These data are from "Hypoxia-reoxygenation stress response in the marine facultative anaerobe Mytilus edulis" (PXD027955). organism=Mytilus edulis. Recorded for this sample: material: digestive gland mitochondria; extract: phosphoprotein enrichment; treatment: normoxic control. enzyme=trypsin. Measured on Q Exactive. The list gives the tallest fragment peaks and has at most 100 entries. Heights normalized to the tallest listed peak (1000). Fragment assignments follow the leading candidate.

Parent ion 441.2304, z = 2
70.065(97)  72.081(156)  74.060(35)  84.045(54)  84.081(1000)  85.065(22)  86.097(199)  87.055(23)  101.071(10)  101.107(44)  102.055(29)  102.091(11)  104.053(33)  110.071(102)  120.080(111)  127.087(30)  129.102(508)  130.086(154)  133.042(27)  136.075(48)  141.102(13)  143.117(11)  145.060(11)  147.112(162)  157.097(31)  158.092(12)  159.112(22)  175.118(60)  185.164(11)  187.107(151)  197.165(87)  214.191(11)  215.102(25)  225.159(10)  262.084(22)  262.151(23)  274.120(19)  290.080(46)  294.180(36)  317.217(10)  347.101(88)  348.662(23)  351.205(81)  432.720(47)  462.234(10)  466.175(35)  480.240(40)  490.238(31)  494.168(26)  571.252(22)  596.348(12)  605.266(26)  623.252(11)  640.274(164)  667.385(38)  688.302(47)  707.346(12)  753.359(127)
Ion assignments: 84.081 imm K-NH3; 129.102 y1-H2O; 86.097 imm L/I; 640.274 y5; 147.112 y1; 130.086 y1-NH3; 753.359 y6; 120.080 imm F; 347.101 internal C[+57.0215]EG; 351.205 y3; 84.045 imm E-H2O; 432.720 prec-NH3(2+); 101.107 a1; 480.240 y4; 294.180 y2; 102.055 imm E; 133.042 imm C(cam); 494.168 internal C[+57.0215]EGF; 571.252 b5-NH3; 623.252 y5-NH3; 214.191 a2; 462.234 y4-H2O; 225.159 b2-NH3
Possible sequences:
- KIC[+57.0215]EGFK 99%
Elemental formula: C39H64N10O11S; Calculated monoisotopic mass: 880.4477 Da; Share of listed intensity explained: 69%; Bonds covered: 6 of 6; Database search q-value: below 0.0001; From protein: V-type proton ATPase subunit a (MEDL_43983, A0A8S3TBN6); Organism: Mytilus edulis; Precursor neutral mass: 880.446 Da; Residues whose order the peaks leave open: none